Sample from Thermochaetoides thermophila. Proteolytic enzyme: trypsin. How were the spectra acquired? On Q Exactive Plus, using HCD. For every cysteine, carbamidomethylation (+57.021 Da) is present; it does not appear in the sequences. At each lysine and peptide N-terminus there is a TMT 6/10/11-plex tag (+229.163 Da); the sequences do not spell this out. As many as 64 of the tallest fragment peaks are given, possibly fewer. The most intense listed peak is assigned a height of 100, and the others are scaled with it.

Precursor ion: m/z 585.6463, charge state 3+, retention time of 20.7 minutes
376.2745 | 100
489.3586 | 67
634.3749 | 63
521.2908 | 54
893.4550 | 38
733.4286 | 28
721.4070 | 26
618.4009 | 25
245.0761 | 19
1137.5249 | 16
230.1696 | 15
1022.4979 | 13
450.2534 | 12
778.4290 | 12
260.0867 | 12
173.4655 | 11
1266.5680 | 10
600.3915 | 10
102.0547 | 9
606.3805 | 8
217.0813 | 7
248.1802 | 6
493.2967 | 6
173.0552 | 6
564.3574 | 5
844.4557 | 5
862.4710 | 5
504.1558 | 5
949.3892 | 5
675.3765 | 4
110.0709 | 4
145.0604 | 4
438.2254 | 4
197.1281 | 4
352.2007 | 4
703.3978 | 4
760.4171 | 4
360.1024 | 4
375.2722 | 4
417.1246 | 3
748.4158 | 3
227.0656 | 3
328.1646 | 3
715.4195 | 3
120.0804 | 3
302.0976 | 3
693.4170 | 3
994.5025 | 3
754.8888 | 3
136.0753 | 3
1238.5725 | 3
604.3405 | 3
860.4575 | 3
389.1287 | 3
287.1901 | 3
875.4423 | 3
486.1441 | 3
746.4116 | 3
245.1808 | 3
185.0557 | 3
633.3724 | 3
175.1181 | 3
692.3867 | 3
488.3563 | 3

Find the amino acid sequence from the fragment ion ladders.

Precursor: m/z 585.6463; charge: 3+; neutral mass: 1753.917 Da.

y ladder, starting at 19.018 for water plus a proton, read from the C-terminus:
y1 376.2745: +357.2567 = K(+229.16)
y2 489.3586: +113.0841 = L/I
y3 618.4009: +129.0423 = E
y4 733.4286: +115.0277 = D
y5 862.4710: +129.0424 = E
What remains between the final y ion and the whole peptide (MH+)? 892.45 = a gap of unknown composition

b-ion series, N-terminus onward, starting at 1.007 (a proton):
b1 287.1901: +286.1828 = G with the terminal +229.16
b2 450.2534: +163.0633 = Y
b3 521.2908: +71.0374 = A
b4 634.3749: +113.0841 = L/I
b5 721.4070: +87.0321 = S
b6 778.4290: +57.0220 = G
b7 893.4550: +115.0260 = D
b8 1022.4979: +129.0429 = E
b9 1137.5249: +115.0270 = D
b10 1266.5680: +129.0431 = E
The whole peptide (MH+ - H2O) lies 470.35 above the last b ion, matching possibly K(+229.16) + L/I

The peptide GYALSGDEDELK is the match, with a theoretical mass of 1753.914 Da. The ladders do not distinguish L from I.

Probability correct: 99%
Annotation: y1 = 376.2745; y2 = 489.3586; y2++ = 245.1808; y3 = 618.4009; y4 = 733.4286; y5 = 862.4710; b1 = 287.1901; b2 = 450.2534; b3 = 521.2908; b4 = 634.3749; b5 = 721.4070; b6 = 778.4290; b7 = 893.4550; b8 = 1022.4979; b9 = 1137.5249; b10 = 1266.5680; y3-H2O = 600.3915; y4-H2O = 715.4195; y5-H2O = 844.4557; b5-H2O = 703.3978; b6-H2O = 760.4171; b7-H2O = 875.4423; a3 = 493.2967; a4 = 606.3805; a5 = 693.4170; a8 = 994.5025; a10 = 1238.5725; internal SG = 145.0604; internal GD = 173.0552; internal DE-CO = 217.0813; internal DE-H2O = 227.0656; internal DE = 245.0761; internal SGD = 260.0867; internal GDE = 302.0976; internal DED = 360.1024; internal SGDE = 389.1287; internal GDED = 417.1246; immonium E = 102.0547; immonium Y = 136.0753; tag ion = 230.1696